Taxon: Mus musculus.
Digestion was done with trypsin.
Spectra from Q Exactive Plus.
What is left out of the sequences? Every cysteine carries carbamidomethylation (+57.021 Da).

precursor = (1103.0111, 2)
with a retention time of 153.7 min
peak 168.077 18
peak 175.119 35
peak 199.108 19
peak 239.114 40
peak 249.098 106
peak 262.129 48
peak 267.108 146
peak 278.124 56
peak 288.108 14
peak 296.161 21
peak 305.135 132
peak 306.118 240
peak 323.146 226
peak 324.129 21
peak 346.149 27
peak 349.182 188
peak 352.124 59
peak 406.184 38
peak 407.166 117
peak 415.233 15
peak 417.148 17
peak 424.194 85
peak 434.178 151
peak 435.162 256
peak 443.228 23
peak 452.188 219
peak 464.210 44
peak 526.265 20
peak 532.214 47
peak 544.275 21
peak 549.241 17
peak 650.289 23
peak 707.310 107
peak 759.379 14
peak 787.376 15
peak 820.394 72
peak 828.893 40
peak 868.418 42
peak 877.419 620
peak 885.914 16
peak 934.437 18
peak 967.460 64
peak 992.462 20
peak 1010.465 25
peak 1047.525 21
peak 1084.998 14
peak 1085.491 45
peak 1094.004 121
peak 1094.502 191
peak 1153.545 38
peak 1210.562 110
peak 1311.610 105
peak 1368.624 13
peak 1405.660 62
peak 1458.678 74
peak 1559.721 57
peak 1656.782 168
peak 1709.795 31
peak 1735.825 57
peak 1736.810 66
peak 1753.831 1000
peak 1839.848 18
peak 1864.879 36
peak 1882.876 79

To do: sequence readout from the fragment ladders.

The precursor ion (m/z 1103.0111, charge 2+) has a neutral mass of 2204.008 Da.

The y series is read from the C-terminus and starts from water plus a proton (19.018):
y1 175.119: +156.101 = R
y3 349.182: +174.063 = a mass that would fit S + S
y4 464.210: +115.028 = D
y5 650.289: +186.079 = W
y6 707.310: +57.021 = G
y7 820.394: +113.084 = L/I
y8 967.460: +147.066 = F
y9 1153.545: +186.085 = W
y10 1210.562: +57.017 = G
y11 1311.610: +101.048 = T
y12 1458.678: +147.068 = F
y13 1559.721: +101.043 = T
y14 1656.782: +97.061 = P
y15 1753.831: +97.049 = P
y16 1882.876: +129.045 = E
MH+ exceeds the last y ion by 322.14, corresponding to a gap that this step does not resolve

The b ions, taken from the N-terminus, build up from a proton (1.007):
b 323.146: +322.139 = a gap that this step does not resolve
b 452.188: +129.042 = E
b 549.241: +97.053 = P

Sequence with mass gaps: [322.139 Da]EPPTFTGWFLGWD[174.063 Da]R. Read L as L or I.

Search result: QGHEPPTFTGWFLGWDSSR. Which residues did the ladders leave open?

322.139: QGH, 322.139 by calculation
174.063: SS, 174.064 by calculation
Peptide mass: 2204.008 Da (calculated).

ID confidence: high, 99%
Peak labels: 168.077 is b2-H2O | 175.119 is y1 | 199.108 is int(PT) | 239.114 is int(HE-CO) | 249.098 is int(HE-H2O) | 267.108 is int(HE) | 296.161 is int(PPT) | 305.135 is b3-H2O | 306.118 is b3-NH3 | 323.146 is b3 | 324.129 is int(GHE) | 349.182 is y3 | 424.194 is a4 | 434.178 is b4-H2O | 435.162 is b4-NH3 | 443.228 is int(PPTF) | 452.188 is b4 | 464.210 is y4 | 532.214 is b5-NH3 | 544.275 is int(PPTFT) | 549.241 is b5 | 650.289 is y5 | 707.310 is y6 | 820.394 is y7 | 828.893 is y14++ | 868.418 is y15-H2O++ | 877.419 is y15++ | 967.460 is y8 | 1010.465 is y17++ | 1094.004 is precursor-H2O++ | 1094.502 is precursor-NH3++ | 1153.545 is y9 | 1210.562 is y10 | 1311.610 is y11 | 1458.678 is y12 | 1559.721 is y13 | 1656.782 is y14 | 1735.825 is y15-H2O | 1736.810 is y15-NH3 | 1753.831 is y15 | 1864.879 is y16-H2O | 1882.876 is y16